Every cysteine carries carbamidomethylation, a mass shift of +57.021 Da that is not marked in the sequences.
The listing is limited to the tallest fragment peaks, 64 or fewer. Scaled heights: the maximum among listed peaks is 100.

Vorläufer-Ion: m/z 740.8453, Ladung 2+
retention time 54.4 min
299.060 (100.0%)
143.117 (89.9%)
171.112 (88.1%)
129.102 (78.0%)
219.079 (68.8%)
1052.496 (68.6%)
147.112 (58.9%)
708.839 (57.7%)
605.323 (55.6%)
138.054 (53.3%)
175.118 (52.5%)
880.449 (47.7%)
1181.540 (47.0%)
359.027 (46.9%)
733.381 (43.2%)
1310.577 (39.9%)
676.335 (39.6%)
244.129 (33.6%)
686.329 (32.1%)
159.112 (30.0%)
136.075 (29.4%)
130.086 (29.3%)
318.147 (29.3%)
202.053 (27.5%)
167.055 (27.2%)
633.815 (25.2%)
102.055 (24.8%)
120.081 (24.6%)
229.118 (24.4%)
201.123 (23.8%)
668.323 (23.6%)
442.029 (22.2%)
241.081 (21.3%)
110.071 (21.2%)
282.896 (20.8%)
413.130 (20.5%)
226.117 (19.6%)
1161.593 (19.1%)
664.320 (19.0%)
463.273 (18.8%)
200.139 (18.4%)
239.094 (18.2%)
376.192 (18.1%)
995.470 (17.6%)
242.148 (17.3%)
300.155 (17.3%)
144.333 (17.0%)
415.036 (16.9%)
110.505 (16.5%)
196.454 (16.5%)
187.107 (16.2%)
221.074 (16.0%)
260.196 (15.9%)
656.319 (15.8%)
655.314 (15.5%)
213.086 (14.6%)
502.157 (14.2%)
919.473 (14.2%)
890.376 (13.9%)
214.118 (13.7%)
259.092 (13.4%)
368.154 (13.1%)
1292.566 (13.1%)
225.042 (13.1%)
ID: AVEEGDFQSETIR
ID confidence: probable, 90%
Modified residues: none
Calculated mass: 1479.6842 Da
Mass error: -5.5 ppm
Share of listed intensity explained: 32%
Bond coverage: 8 of 12
Source protein: Interferon-related developmental regulator 1 (IFRD1, A0A671YAY4)
Position in protein: 338-350
Organism: Sparus aurata
Neutral mass: 1479.676 Da
Order not fixed by the main ion series: A1-V2, S9-I12
Fragment annotation:
y(1) +R	175.118
y(5)	605.323
y(6) +Q	733.381
y(7) +F	880.449
y(8) +D	995.470
y(9) +G	1052.496
y(10) +E	1181.540
y(11) +E	1310.577
b(2) +AV	171.112
b(3) +E	300.155
y(11)-H2O	1292.566
a(2)	143.117
imm E	102.055
imm F	120.081

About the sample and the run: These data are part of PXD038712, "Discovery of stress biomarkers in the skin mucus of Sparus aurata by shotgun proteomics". Biological source: Sparus aurata. Sample details: material: skin mucus; treatment: hypoxia. Enzymatic digestion was performed using trypsin. These spectra were measured on Q Exactive.